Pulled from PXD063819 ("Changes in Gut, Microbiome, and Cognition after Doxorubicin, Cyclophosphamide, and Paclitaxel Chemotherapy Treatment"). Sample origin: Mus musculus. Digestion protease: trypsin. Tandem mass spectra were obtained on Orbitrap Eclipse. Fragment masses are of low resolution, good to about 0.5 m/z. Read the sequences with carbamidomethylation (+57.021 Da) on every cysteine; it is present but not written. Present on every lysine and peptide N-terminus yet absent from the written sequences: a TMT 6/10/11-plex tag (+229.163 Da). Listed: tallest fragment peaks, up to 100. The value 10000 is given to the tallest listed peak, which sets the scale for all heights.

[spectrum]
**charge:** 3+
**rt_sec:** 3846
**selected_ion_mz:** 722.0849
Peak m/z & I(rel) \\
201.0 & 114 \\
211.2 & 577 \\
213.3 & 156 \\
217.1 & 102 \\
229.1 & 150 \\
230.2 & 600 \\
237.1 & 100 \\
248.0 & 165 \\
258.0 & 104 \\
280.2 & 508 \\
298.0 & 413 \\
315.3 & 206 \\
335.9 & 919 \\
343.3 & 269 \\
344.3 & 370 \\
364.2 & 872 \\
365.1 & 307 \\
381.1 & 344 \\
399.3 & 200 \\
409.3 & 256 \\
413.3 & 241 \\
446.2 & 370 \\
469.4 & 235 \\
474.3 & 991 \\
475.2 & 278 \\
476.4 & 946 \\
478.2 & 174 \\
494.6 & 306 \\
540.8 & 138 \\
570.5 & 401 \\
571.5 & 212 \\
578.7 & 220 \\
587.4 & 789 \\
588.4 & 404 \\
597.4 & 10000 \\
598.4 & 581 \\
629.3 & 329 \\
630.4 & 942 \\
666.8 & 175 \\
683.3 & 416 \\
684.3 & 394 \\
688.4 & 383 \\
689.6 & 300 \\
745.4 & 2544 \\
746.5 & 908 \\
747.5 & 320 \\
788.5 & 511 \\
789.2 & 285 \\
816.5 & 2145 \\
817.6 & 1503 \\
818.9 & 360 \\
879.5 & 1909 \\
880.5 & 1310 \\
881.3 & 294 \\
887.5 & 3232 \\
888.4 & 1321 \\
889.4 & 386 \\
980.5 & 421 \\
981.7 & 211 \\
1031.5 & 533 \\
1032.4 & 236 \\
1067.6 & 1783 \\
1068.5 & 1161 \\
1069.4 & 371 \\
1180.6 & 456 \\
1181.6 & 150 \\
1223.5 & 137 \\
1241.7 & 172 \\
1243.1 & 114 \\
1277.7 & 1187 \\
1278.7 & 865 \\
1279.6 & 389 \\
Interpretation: LMITGAAPISTPVLTFFR (0.99)
Monoisotopic mass: 2163.2329 Da | Mass error: -0.0 ppm | Matched intensity: 48% | Neutral mass: 2163.233 Da | Order not shown by the fragments: P12-V13, L14-R18
Peak assignments:
683.3 y5
879.5 y7
980.5 y8
1067.6 y9
1180.6 y10
1277.7 y11
343.3 b1
474.3 b2
587.4 b3
688.4 b4
745.4 b5
816.5 b6
887.5 b7
630.4 y11-H2O^2+
315.3 a1
788.5 a6
475.2 b2 13C
588.4 b3 13C
746.5 b5 13C
880.5 y7 13C
888.4 b7 13C
981.7 y8 13C
1068.5 y9 13C
1181.6 y10 13C
1278.7 y11 13C